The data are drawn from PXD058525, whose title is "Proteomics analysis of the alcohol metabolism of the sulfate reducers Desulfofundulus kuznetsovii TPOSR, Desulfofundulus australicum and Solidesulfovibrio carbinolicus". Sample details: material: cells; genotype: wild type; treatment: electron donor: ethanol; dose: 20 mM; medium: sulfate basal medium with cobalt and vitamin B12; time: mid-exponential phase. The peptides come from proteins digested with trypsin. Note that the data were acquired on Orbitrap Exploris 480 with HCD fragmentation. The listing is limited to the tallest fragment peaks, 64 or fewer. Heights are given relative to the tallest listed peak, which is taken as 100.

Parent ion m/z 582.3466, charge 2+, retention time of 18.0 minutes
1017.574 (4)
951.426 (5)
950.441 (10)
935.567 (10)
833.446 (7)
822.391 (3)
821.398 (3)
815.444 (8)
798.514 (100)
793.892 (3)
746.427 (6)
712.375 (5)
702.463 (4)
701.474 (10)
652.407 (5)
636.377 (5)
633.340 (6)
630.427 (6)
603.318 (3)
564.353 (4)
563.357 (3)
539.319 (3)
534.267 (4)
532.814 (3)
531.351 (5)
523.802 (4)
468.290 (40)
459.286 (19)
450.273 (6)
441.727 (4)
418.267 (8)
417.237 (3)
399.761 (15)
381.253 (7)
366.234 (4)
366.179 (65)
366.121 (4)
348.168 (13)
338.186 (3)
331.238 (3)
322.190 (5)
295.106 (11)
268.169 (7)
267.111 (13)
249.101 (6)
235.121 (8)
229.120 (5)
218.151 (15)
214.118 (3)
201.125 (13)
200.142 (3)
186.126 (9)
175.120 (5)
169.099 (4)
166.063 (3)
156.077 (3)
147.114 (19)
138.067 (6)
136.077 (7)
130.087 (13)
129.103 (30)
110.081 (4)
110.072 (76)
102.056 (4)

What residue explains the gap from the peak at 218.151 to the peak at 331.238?
Difference 113.087, in line with leucine or isoleucine (L/I) (residue mass 113.084).

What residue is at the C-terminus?
K, that is, lysine.

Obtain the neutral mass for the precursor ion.
It is 1162.679 Da, since (m/z − 1.00728) × 2 gives that value.

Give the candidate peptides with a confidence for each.
VEHPAVLSLAK
Match probability: 0.99
Other contenders: n/a

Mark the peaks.
102.056 imm(E); 110.072 imm(H); 129.103 y1-H2O; 130.087 y1-NH3; 147.114 y1; 169.099 internal PA; 200.142 y2-H2O; 201.125 a2; 218.151 y2; 229.120 b2; 235.121 internal HP; 249.101 internal EH-H2O; 267.111 internal EH; 268.169 internal PAV; 331.238 y3; 338.186 a3; 348.168 b3-H2O; 366.179 b3; 381.253 internal PAVL; 399.761 y8(2+); 417.237 b8(2+); 418.267 y4; 459.286 y9-H2O(2+); 468.290 y9(2+); 523.802 y10-H2O(2+); 531.351 y5; 532.814 y10(2+); 534.267 b5; 630.427 y6; 633.340 b6; 701.474 y7; 746.427 b7; 798.514 y8; 815.444 b8-H2O; 833.446 b8; 935.567 y9; 1017.574 b10